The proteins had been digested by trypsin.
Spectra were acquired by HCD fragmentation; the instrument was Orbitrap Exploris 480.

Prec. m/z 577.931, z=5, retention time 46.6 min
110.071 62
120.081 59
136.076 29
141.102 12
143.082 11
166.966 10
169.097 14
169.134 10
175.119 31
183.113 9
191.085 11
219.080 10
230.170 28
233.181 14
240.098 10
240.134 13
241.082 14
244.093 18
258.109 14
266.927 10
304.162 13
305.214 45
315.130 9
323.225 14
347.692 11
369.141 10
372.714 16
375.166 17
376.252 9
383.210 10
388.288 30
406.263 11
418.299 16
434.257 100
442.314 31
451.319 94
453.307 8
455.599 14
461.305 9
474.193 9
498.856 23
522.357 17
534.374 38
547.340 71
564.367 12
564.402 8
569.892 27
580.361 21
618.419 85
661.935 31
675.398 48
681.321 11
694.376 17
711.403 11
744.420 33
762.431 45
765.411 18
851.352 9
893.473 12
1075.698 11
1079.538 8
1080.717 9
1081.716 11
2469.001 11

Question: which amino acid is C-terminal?
Lysine (K)

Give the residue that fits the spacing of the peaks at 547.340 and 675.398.
The gap is 128.058, which matches glutamine (Q), residue mass 128.059.

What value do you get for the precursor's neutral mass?
(m/z − 1.00728) × 5 = 2884.619 Da.

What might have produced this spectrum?
(+304.21)-ELQSMADQEQVSPAAIK(+304.21)K(+304.21) (confident, 99%)

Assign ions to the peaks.
141.10 internal PA-CO; 143.08 internal AA; 169.10 internal PA; 191.09 internal SM-CO; 219.08 internal SM; 240.10 internal QE-H2O; 240.13 internal PAA; 244.09 internal DQ; 258.11 internal QE; 305.21 intact tag; 315.13 internal ADQ; 406.26 a1; 434.26 b1; 442.31 y2^2+; 451.32 y1; 498.86 y3^2+; 534.37 y4^2+; 547.34 b2; 569.89 y5^2+; 618.42 y6^2+; 661.94 y7^2+; 675.40 b3; 744.42 b4-H2O; 762.43 b4; 893.47 b5; 1079.54 b7